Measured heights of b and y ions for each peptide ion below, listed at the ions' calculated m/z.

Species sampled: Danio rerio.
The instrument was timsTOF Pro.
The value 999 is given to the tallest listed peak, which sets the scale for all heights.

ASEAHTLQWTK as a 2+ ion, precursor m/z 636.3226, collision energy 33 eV
248.160   504 "y2"
288.119   645 "b3"
359.156   486 "b4"
434.240   999 "y3"
496.215   840 "b5"
562.298   628 "y4"
597.263   398 "b6"
675.382   212 "y5"
710.347   716 "b7"
776.430   601 "y6"
838.405   787 "b8"
913.489   345 "y7"
984.526   230 "y8"
1024.485   177 "b9"
1125.532   283 "b10"
1200.601   283 "y10"

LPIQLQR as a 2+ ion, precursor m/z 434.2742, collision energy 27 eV
211.144   176 "b2"
303.178   184 "y2"
416.262   527 "y3"
452.287   88 "b4"
544.320   999 "y4"
565.371   88 "b5"
657.404   392 "y5"
754.457   168 "y6"

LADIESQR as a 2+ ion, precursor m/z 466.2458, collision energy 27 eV
185.128   704 "b2"
300.155   269 "b3"
390.210   346 "y3"
413.239   551 "b4"
519.252   794 "y4"
542.282   577 "b5"
632.336   909 "y5"
747.363   999 "y6"
818.400   115 "y7"

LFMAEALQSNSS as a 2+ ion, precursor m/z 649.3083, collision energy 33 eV
261.160   999 "b2"
392.200   749 "b3"
394.157   768 "y4"
463.237   903 "b4"
522.215   423 "y5"
592.280   672 "b5"
635.299   807 "y6"
663.317   461 "b6"
706.337   692 "y7"
776.401   192 "b7"
835.379   903 "y8"
904.460   557 "b8"
906.416   192 "y9"
991.492   442 "b9"

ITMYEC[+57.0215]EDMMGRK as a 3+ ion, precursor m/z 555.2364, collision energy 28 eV
303.214   254 "y2"
311.662   193 "y5^2"
346.180   307 "b3"
360.235   894 "y3"
369.175   359 "y6^2"
491.276   675 "y4"
513.712   517 "y8^2"
578.233   999 "y9^2"
622.316   596 "y5"
659.765   342 "y10^2"
725.285   438 "y11^2"
737.343   315 "y6"
775.809   473 "y12^2"
866.386   430 "y7"
927.359   175 "b7"
1026.417   114 "y8"
1155.459   210 "y9"

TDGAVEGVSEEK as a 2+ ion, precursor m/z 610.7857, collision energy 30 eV
217.082   316 "b2"
274.103   735 "b3"
276.155   180 "y2"
345.140   690 "b4"
405.198   129 "y3"
444.209   354 "b5"
492.230   380 "y4"
573.251   77 "b6"
591.298   155 "y5"
630.273   303 "b7"
648.320   400 "y6"
729.341   367 "b8"
777.362   638 "y7"
816.373   129 "b9"
876.431   142 "y8"
947.468   999 "y9"
1004.490   135 "y10"
1119.516   322 "y11"

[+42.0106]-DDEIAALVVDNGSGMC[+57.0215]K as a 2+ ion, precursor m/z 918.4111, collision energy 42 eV
273.072   70 "b2"
307.143   69 "y2"
402.114   771 "b3"
438.184   29 "y3"
495.205   103 "y4"
515.198   885 "b4"
582.237   31 "y5"
586.235   29 "b5"
639.259   131 "y6"
657.273   999 "b6"
753.302   37 "y7"
770.357   9 "b7"
868.329   16 "y8"
869.425   30 "b8"
967.397   40 "y9"
968.494   11 "b9"
1066.466   76 "y10"
1179.550   19 "y11"
1250.587   26 "y12"
1254.585   16 "b12"
1321.624   44 "y13"

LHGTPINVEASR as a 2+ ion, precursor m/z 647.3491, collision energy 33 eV
251.150   270 "b2"
308.172   251 "b3"
333.188   115 "y3"
409.219   365 "b4"
462.231   74 "y4"
506.272   45 "b5"
561.299   65 "y5"
619.356   26 "b6"
675.342   84 "y6"
733.399   9 "b7"
788.426   76 "y7"
832.468   32 "b8"
885.479   885 "y8"
961.510   6 "b9"
986.527   186 "y9"
1032.547   6 "b10"
1043.548   999 "y10"
1119.579   23 "b11"
1180.607   15 "y11"

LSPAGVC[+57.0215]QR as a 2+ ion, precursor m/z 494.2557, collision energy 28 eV
463.208   704 "y3"
562.277   488 "y4"
619.298   579 "y5"
690.335   874 "y6"
787.388   999 "y7"
874.420   250 "y8"

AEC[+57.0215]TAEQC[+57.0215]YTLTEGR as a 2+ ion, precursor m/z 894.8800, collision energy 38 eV
232.140   145 "y2"
361.118   600 "b3"
361.183   297 "y3"
462.165   303 "b4"
462.231   999 "y4"
533.202   360 "b5"
575.315   480 "y5"
662.245   468 "b6"
676.362   696 "y6"
790.304   247 "b7"
839.426   557 "y7"
950.334   145 "b8"
999.456   266 "y8"
1113.398   126 "b9"
1127.515   63 "y9"
1214.445   57 "b10"
1256.558   177 "y10"
1327.529   114 "b11"
1327.595   76 "y11"